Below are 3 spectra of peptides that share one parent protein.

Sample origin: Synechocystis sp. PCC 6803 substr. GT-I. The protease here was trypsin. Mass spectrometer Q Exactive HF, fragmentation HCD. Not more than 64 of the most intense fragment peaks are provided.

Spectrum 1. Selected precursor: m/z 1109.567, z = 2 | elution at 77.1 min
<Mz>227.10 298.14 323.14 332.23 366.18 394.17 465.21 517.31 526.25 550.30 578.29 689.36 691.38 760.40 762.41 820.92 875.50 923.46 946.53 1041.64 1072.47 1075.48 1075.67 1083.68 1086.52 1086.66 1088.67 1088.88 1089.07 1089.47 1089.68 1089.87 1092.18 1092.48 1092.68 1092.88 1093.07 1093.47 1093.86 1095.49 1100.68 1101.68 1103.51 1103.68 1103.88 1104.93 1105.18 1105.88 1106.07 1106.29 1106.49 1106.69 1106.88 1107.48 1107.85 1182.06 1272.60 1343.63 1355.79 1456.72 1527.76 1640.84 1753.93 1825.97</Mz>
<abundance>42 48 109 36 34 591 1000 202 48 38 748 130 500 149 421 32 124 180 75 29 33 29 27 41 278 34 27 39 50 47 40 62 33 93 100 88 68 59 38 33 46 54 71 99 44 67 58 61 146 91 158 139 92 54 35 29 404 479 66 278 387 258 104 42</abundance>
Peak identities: 332.23 is y3 +GKK, 517.31 is y5 +GQ, 689.36 is y7 +GD, 760.40 is y8 +A, 923.46 is y9 +Y, 1086.52 is y10 +Y, 1272.60 is y11 +W, 1343.63 is y12 +A, 1456.72 is y13 +L, 1527.76 is y14 +A, 1640.84 is y15 +L, 820.92 is y15²⁺, 1753.93 is y16 +L, 323.14 is b3 +(-17.03)-QNP, 394.17 is b4 +A, 465.21 is b5 +A, 578.29 is b6 +L, 691.38 is b7 +L, 762.41 is b8 +A, 875.50 is b9 +L, 946.53 is b10 +A, 366.18 is a4, 550.30 is a6
Sequences that fit: {"(-17.03)-QNPAALLALAWYYAGDGQGKK": "99%"}

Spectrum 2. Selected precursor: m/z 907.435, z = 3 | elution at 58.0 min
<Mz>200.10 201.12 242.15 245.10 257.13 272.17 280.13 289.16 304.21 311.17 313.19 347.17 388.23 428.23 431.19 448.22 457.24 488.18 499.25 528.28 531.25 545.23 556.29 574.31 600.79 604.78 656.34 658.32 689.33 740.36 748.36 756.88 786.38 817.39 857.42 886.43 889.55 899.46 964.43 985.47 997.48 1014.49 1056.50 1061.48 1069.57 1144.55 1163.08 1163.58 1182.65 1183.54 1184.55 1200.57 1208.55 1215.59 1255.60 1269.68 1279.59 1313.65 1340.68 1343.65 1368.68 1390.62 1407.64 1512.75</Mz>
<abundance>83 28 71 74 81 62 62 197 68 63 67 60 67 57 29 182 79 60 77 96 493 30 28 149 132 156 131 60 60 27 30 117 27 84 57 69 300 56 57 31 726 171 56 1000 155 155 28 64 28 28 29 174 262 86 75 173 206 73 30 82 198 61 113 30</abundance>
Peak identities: 289.16 is y3 +GGR, 388.23 is y4 +V, 574.31 is y5 +W, 689.33 is y6 +D, 817.39 is y7 +Q, 964.43 is y8 +M(+15.99), 1061.48 is y9 +P, 531.25 is y9²⁺, 1208.55 is y10 +F, 604.78 is y10²⁺, 1279.59 is y11 +A, 1407.64 is y12 +Q, 201.12 is b2 +LS, 457.24 is b4 +QQ, 528.28 is b5 +A, 656.34 is b6 +Q, 886.43 is b8 +TE, 1014.49 is b9 +Q, 1200.57 is b10 +W, 1313.65 is b11 +L, 1512.75 is b13 +QA, 997.48 is y9-CH4SO, 499.25 is y9-CH4SO²⁺, 1144.55 is y10-CH4SO, 1215.59 is y11-CH4SO, 1343.65 is y12-CH4SO, 1390.62 is y12-NH3, 311.17 is b3-H2O, 740.36 is b7-NH3, 1183.54 is b10-NH3, 200.10 is int(QA), 242.15 is int(LQ), 245.10 is int(PM(+15.99)), 257.13 is int(QQ), 313.19 is int(LQA), 347.17 is int(QAF), 428.23 is int(QWL), 488.18 is int(PM(+15.99)QD), 545.23 is int(TEQW), 556.29 is int(QWLQ), 1184.55 is b10-NH3 isotope
Sequences that fit: {"LSQQAQTEQWLQAFPM(+15.99)QDWVGGR": "99%"}

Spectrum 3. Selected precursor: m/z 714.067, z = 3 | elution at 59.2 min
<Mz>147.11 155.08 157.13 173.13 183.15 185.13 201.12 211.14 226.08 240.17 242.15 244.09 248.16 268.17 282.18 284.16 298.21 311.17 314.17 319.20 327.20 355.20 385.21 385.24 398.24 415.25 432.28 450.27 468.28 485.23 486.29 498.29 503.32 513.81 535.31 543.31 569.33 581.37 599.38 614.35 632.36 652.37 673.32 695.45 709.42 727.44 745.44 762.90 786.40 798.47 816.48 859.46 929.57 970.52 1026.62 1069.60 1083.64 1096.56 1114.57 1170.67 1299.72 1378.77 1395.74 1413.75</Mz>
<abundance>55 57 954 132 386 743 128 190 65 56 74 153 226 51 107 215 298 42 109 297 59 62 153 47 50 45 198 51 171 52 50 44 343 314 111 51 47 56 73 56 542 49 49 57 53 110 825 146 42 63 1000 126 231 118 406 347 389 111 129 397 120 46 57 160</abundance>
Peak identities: 147.11 is y1 +K, 248.16 is y2 +T, 319.20 is y3 +A, 432.28 is y4 +L, 503.32 is y5 +A, 632.36 is y6 +E, 745.44 is y7 +L, 816.48 is y8 +A, 929.57 is y9 +I, 1026.62 is y10 +P, 513.81 is y10²⁺, 1083.64 is y11 +G, 1170.67 is y12 +S, 1299.72 is y13 +E, 1413.75 is y14 +N, 185.13 is b2 +AI, 298.21 is b3 +L, 385.24 is b4 +S, 486.29 is b5 +T, 599.38 is b6 +L, 727.44 is b7 +Q, 970.52 is b9 +NE, 1114.57 is b11 +SG, 1395.74 is b14 +PIA, 415.25 is y4-NH3, 614.35 is y6-H2O, 798.47 is y8-H2O, 762.90 is y15-NH3²⁺, 468.28 is b5-H2O, 581.37 is b6-H2O, 709.42 is b7-H2O, 1096.56 is b11-H2O, 157.13 is a2, 155.08 is int(GP), 173.13 is int(LS-CO), 183.15 is int(PI-CO), 201.12 is int(LS), 211.14 is int(PI), 226.08 is int(NE-H2O), 242.15 is int(LQ), 244.09 is int(NE), 268.17 is int(GPI), 282.18 is int(PIA), 314.17 is int(ALE), 355.20 is int(SGPI), 385.21 is int(ALEA), 485.23 is int(LQNE)
Sequences that fit: {"AILSTLQNESGPIALEALATK": "99%"}

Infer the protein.
Glucose-6-phosphate isomerase (pgi, P52983).

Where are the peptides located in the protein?
LSQQAQTEQWLQAFPMQDWVGGR (218-240), QNPAALLALAWYYAGDGQGKK (280-300), AILSTLQNESGPIALEALATK (469-489).

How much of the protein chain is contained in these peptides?
Covered residues: 65/531 (12%).